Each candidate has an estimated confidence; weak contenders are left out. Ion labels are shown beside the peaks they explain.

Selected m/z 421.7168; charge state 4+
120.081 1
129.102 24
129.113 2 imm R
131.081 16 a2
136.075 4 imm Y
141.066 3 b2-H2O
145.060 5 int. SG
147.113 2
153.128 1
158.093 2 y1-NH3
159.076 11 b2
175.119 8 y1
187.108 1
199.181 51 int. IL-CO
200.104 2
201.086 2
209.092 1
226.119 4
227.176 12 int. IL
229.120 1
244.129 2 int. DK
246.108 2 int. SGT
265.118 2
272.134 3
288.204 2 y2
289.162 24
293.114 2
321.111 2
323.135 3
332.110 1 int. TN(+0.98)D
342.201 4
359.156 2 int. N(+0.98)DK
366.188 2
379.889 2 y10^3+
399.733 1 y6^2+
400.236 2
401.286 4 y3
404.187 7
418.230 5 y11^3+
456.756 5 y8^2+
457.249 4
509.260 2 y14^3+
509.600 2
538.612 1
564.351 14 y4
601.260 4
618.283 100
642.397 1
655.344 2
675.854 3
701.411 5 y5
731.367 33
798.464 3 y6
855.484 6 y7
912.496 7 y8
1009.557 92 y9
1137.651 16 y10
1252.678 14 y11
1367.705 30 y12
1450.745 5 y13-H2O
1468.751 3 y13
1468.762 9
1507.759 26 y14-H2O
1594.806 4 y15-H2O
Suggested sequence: ASGTN(+0.98)DKPGGPHYILR - 0.98
Formula: C73H114N22O24
Bond coverage: 14 of 15
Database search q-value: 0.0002
Source protein: Delta-1-pyrroline-5-carboxylate dehydrogenase, mitochondrial (ALDH4A1, P30038)
Species: Homo sapiens
Measured neutral mass: 1682.838 Da

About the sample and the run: Source organism: Homo sapiens. Experimental condition: material: laser-microdissected glomeruli (FFPE kidney biopsy). Digestion enzyme: trypsin.